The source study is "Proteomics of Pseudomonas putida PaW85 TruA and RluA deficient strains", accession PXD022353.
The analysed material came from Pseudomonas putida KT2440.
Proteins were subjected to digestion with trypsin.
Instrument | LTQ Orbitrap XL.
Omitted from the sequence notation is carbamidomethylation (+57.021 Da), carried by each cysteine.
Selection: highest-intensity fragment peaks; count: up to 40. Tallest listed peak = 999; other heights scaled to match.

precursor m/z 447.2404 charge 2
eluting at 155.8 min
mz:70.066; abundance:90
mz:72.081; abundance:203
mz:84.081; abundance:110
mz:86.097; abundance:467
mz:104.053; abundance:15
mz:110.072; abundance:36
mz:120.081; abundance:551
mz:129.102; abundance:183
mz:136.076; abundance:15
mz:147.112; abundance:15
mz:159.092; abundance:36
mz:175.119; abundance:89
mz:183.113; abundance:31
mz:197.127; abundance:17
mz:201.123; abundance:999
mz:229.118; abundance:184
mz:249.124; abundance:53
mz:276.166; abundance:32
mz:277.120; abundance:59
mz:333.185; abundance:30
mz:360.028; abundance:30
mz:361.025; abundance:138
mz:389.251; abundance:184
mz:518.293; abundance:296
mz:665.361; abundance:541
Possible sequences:
  DLFELTR, probability 99%
Formula: C40H64N10O13
Theoretical neutral mass: 892.4654 Da
Precursor mass error: +0.9 ppm
Share of listed intensity explained: 79%
Cleavages seen: 5 of 6
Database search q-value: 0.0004
Protein match: Inosine-5'-monophosphate dehydrogenase (guaB, Q88P22)
Location: 108-114
Neutral mass: 892.466 Da
Order taken from the database: D1-L2
Marked peaks: 175.119 [y(1)], 276.166 [y(2)], 389.251 [y(3)], 518.293 [y(4)], 665.361 [y(5)], 333.185 [y(5)^2], 229.118 [b(2)], 201.123 [a(2)], 249.124 [FE-CO internal], 277.120 [FE internal], 86.097 [immonium L/I], 120.081 [immonium F]